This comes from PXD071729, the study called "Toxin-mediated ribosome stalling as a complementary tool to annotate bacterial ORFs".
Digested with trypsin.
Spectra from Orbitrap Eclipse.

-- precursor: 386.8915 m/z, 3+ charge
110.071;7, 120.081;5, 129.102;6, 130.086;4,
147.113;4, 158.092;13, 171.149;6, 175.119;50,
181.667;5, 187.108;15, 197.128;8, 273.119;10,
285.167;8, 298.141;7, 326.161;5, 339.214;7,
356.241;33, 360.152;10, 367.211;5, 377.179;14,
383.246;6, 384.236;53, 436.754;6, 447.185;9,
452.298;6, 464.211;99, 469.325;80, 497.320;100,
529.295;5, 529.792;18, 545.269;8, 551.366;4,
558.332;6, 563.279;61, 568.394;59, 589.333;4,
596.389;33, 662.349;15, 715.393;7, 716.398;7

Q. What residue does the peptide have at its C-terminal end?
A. R, arginine.

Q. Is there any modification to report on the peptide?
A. No, nothing to report.

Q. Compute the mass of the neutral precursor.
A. M = (m/z − 1.00728) × 3 = 1157.653 Da.

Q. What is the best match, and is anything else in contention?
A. RAGVLVVSSDR, very high

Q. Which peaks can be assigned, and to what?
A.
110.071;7 unknown, 120.081;5 unknown, 129.102;6 unknown, 130.086;4 unknown,
147.113;4 unknown, 158.092;13 y1-NH3, 171.149;6 unknown, 175.119;50 y1,
181.667;5 unknown, 187.108;15 internal VS, 197.128;8 unknown, 273.119;10 y2-NH3,
285.167;8 b3, 298.141;7 unknown, 326.161;5 unknown, 339.214;7 unknown,
356.241;33 a4, 360.152;10 y3-NH3, 367.211;5 b4-NH3, 377.179;14 y3,
383.246;6 unknown, 384.236;53 b4, 436.754;6 unknown, 447.185;9 y4-NH3,
452.298;6 unknown, 464.211;99 y4, 469.325;80 a5, 497.320;100 b5,
529.295;5 unknown, 529.792;18 unknown, 545.269;8 y5-H2O, 551.366;4 unknown,
558.332;6 unknown, 563.279;61 y5, 568.394;59 a6, 589.333;4 unknown,
596.389;33 b6, 662.349;15 y6, 715.393;7 unknown, 716.398;7 unknown

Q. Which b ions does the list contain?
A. b3, b4, b5 and b6.

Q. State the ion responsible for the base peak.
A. The ion b5 accounts for m/z 497.320: the first 5 residues (RAGVL), charge 1+.

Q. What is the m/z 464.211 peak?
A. m/z 464.211 corresponds to y4, i.e. the last 4 residues (SSDR), charge 1+.